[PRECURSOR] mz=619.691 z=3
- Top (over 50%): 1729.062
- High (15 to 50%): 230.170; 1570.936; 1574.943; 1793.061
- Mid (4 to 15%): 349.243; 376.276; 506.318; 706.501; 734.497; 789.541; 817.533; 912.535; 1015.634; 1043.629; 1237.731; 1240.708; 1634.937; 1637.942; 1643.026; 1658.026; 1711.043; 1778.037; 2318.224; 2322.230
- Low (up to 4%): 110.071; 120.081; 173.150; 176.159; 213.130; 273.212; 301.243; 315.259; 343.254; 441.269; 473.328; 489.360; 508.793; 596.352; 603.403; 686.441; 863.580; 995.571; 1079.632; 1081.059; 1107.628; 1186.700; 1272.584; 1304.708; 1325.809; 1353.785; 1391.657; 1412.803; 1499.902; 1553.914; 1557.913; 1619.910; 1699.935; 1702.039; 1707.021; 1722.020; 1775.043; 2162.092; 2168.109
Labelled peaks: 376.276 [y1 +K(tmt)], 489.360 [y2 +I], 603.403 [y3 +N], 734.497 [b2 +(tmt)-FK(tmt)], 441.269 [b3²⁺ +M(ox)], 1107.628 [b5 +PE], 686.441 [y4-CH4SO], 912.535 [y6-CH4SO], 817.533 [b3-CH4SO], 1043.629 [b5-CH4SO], 1304.708 [b7-CH4SO], 349.243 [a1], 706.501 [a2], 1079.632 [a5], 120.081 [F immonium], 230.170 [tag ion]
Shortlist:
#1 (tmt)-FK(tmt)M(ox)PEM(ox)NIK(tmt), 0.90
Modifications: a TMT 6/10/11-plex tag on the N-terminus, a TMT 6/10/11-plex tag on K2, oxidation on M3, oxidation on M6 and a TMT 6/10/11-plex tag on K9
Chemical formula: C75[13C]12H144N15[15N]3O21S2
Theoretical neutral mass: 1856.0508 Da
Explained intensity: 21%
Cleavages seen: 6 of 8
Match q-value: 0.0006
Source protein: Neuroblast differentiation-associated protein AHNAK (AHNAK, Q09666)
Protein's organism: Homo sapiens
Precursor neutral mass: 1856.051 Da

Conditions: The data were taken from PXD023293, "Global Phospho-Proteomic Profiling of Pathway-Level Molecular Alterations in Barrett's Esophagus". Organism of origin: Homo sapiens. Conditions of this sample: material: esophageal biopsy; multiplexed: Barrett's esophagus, paired adjacent normal and non-Barrett's control biopsies. Protease for the digest: trypsin. Spectra were acquired on Q Exactive HF-X. Processing: isotope clusters collapsed and converted to charge 1; other peaks left as measured.